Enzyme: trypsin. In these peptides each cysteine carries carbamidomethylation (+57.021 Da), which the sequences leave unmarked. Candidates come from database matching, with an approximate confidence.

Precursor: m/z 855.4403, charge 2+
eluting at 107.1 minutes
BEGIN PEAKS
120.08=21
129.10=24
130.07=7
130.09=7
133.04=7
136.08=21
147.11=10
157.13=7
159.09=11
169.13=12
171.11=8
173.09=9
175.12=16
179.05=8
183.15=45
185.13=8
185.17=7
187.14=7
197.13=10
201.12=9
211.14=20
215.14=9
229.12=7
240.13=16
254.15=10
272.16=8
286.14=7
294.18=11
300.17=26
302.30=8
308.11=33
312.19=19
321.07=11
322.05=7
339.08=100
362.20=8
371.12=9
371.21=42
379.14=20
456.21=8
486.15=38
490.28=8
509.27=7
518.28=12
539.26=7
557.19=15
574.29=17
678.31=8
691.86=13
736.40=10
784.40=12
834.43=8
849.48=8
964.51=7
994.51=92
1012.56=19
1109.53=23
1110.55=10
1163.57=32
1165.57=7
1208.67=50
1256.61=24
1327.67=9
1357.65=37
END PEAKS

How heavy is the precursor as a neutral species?
It is 1708.866 Da, since (m/z − 1.00728) × 2 gives that value.

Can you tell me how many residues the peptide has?
Peptide length = 15 residues.

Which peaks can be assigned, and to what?
| m/z | ion |
|---|---|
| 175.12 | y1 |
| 994.51 | y8 |
| 1109.53 | y9 |
| 1256.61 | y10 |
| 1357.65 | y11 |
| 784.40 | y13^2+ |
| 240.13 | b3 |
| 294.18 | int. PIT-18 |
| 312.19 | int. PIT |
| 574.29 | int. PITFD |
| 120.08 | imm. F |
| 136.08 | imm. Y |

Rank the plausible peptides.
AAPITFDPFNNAYIR (confidence 0.99)

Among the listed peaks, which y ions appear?
y1, y8, y9, y10, y11 and y13.

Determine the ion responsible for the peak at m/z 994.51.
For m/z 994.51, the assignment is y8: the last 8 residues (PFNNAYIR), charge 1+.

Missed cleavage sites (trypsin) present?
Zero missed sites.

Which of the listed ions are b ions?
b3.